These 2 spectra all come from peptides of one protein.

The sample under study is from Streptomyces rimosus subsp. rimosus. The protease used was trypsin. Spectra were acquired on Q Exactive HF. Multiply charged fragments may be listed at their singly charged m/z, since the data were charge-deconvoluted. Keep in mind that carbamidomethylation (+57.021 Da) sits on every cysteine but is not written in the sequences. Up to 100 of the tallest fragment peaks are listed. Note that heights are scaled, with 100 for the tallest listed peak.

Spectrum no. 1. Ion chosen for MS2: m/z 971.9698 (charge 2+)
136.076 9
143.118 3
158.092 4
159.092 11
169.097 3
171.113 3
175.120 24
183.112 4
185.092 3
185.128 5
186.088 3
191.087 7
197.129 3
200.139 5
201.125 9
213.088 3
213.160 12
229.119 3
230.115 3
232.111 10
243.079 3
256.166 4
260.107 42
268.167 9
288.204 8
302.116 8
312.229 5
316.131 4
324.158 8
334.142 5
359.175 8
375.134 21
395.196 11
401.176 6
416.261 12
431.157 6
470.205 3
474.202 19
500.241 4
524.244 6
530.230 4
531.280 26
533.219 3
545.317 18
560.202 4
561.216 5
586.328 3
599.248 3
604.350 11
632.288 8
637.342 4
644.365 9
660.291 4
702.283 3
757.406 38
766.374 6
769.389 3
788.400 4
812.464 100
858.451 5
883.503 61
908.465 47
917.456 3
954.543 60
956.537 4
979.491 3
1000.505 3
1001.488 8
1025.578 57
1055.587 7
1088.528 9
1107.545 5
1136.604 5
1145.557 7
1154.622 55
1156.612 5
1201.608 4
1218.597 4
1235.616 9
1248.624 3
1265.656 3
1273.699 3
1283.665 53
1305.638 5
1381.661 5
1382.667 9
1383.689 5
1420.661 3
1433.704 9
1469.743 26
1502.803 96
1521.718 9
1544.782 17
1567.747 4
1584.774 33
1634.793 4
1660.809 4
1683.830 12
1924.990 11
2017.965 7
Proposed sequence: VCVDWEEAAAPAVEAGIR (confidence 99%)
Assigned peaks: 175.120 (y1) | 288.204 (y2) | 416.261 (y4) | 812.464 (y8) | 883.503 (y9) | 954.543 (y10) | 1025.578 (y11) | 1154.622 (y12) | 1283.665 (y13) | 1469.743 (y14) | 1584.774 (y15) | 1683.830 (y16) | 260.107 (b2) | 359.175 (b3) | 474.202 (b4) | 660.291 (b5) | 158.092 (y1-NH3) | 1136.604 (y12-H2O) | 1265.656 (y13-H2O) | 1567.747 (y15-NH3) | 232.111 (a2) | 632.288 (a5) | 143.118 (AV-CO internal) | 169.097 (AP internal) | 171.113 (AV internal) | 201.125 (VE-CO internal) | 229.119 (VE internal) | 268.167 (PAV internal) | 302.116 (DW internal) | 316.131 (WE internal) | 375.134 (CVD internal) | 431.157 (DWE internal) | 530.230 (VDWE internal) | 560.202 (DWEE internal) | 561.216 (CVDW internal) | 159.092 (imm. W)

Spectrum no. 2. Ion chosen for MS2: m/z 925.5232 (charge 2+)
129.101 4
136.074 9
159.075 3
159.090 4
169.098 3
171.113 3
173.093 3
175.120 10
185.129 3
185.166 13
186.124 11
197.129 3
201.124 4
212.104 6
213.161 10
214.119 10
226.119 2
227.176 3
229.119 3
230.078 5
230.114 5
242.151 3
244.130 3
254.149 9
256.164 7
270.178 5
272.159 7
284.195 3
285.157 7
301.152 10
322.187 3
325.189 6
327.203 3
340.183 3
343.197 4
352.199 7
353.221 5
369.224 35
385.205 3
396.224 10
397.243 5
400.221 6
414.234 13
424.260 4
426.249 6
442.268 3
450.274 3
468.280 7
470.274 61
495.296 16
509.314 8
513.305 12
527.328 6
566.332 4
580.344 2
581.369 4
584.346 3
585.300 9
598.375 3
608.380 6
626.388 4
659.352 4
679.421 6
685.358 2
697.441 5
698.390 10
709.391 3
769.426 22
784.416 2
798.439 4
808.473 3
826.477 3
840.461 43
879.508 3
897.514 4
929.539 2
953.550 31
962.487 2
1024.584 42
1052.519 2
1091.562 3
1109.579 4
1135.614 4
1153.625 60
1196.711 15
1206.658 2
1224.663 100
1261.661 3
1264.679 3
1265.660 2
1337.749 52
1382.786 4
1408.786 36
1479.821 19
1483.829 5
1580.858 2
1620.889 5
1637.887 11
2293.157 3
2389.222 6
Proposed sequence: VLGTAALAEAIAALDTPPR (confidence 99%)
Assigned peaks: 175.120 (y1) | 369.224 (y3) | 470.274 (y4) | 585.300 (y5) | 698.390 (y6) | 769.426 (y7) | 840.461 (y8) | 953.550 (y9) | 1024.584 (y10) | 1153.625 (y11) | 1224.663 (y12) | 1337.749 (y13) | 1408.786 (y14) | 1479.821 (y15) | 1580.858 (y16) | 1637.887 (y17) | 213.161 (b2) | 442.268 (b5) | 513.305 (b6) | 626.388 (b7) | 826.477 (b9) | 897.514 (b10) | 352.199 (y3-NH3) | 1135.614 (y11-H2O) | 1206.658 (y12-H2O) | 353.221 (b4-H2O) | 424.260 (b5-H2O) | 495.296 (b6-H2O) | 608.380 (b7-H2O) | 679.421 (b8-H2O) | 185.166 (a2) | 159.075 (GT internal) | 171.113 (LG internal) | 173.093 (TA internal) | 185.129 (AL internal) | 201.124 (LD-CO internal) | 212.104 (GTA-H2O internal) | 226.119 (TAA-H2O internal) | 229.119 (LD internal) | 230.114 (GTA internal) | 244.130 (TAA internal) | 301.152 (GTAA internal) | 327.203 (AALA internal) | 343.197 (LGTA internal)

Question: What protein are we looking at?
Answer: Epimerase family protein (SRIMR7_30045, A0ABY3Z7W8).

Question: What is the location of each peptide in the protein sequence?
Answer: VLGTAALAEAIAALDTPPR (118-136), VCVDWEEAAAPAVEAGIR (169-186).

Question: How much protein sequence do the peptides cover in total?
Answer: 11% of the protein: 37 of 328 residues.